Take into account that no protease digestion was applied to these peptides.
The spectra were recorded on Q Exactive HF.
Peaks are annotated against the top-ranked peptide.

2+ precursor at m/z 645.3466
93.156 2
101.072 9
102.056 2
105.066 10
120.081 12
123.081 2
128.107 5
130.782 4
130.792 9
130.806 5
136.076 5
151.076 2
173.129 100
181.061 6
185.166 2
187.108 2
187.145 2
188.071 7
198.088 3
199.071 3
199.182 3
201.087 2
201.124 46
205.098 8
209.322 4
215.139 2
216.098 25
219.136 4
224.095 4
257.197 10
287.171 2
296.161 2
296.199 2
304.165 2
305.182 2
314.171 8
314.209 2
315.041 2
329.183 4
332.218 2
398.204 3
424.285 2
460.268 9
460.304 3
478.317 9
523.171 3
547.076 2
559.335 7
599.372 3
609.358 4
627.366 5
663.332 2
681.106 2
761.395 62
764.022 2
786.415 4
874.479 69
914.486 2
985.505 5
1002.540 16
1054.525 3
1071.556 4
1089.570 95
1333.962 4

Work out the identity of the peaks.
y1 (205.098), y2 (304.165), y3 (460.268), y4 (559.335), y6 (761.395), y7 (874.479), y8 (1002.540), y9 (1089.570), b2 (201.124), y8-NH3 (985.505), y9-H2O (1071.556), b4-H2O (398.204), a2 (173.129), int(VS) (187.108), int(SQ-H2O) (198.088), int(SQ) (216.098), int(SQL) (329.183), imm. Q (101.072)

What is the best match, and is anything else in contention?
TVSQLDSVRVW
Chance of being right: 0.99

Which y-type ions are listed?
y1, y2, y3, y4, y6, y7, y8 and y9.